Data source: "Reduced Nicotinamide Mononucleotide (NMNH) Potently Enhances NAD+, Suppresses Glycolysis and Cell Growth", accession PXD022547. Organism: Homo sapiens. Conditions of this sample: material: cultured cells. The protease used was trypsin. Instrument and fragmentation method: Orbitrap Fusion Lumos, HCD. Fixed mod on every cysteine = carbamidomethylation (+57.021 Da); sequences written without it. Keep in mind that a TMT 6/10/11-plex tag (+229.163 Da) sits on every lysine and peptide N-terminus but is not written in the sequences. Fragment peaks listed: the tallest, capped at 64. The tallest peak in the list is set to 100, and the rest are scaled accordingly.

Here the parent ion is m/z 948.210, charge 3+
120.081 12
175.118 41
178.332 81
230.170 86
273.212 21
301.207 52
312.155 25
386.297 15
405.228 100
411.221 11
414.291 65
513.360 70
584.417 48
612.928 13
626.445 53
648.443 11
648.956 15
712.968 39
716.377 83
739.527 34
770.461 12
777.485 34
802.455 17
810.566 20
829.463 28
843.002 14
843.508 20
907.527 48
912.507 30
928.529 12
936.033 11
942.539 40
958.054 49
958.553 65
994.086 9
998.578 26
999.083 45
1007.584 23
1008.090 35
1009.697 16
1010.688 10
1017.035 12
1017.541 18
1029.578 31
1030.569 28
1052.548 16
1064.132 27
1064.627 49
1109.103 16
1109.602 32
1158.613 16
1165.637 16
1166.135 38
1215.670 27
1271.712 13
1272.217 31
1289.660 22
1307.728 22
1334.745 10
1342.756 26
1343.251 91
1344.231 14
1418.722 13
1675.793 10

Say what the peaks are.
175.118 y1, 405.228 y3, 716.377 y6, 829.463 y7, 928.529 y8, 1029.578 y9, 1158.613 y10, 1289.660 y11, 1418.722 y12, 1675.793 y15, 1017.035 y16++, 1052.548 y17++, 1109.103 y18++, 1165.637 y19++, 1271.712 y21++, 301.207 b1, 414.291 b2, 513.360 b3, 626.445 b4, 739.527 b5, 810.566 b6, 584.417 b7++, 612.928 b8++, 648.443 b9++, 712.968 b10++, 777.485 b11++, 843.002 b12++, 907.527 b13++, 958.054 b14++, 1007.584 b15++, 1064.132 b16++, 1334.745 b21++, 998.578 b15-H2O++, 999.083 b15-NH3++, 273.212 a1, 386.297 a2, 942.539 precursor-NH3+++, 312.155 internal PVD, 411.221 internal PVDV, 230.170 tag ion, 843.508 b12++ M+1, 958.553 b14++ M+1, 1008.090 b15++ M+1, 1017.541 y16++ M+1, 1064.627 b16++ M+1, 1109.602 y18++ M+1, 1166.135 y19++ M+1, 1272.217 y21++ M+1

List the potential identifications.
ALVILAKGAEEMETVIPVDVMR (confidence 99%)

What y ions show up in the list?
y1, y3, y6, y7, y8, y9, y10, y11, y12, y15, y16, y17, y18, y19 and y21.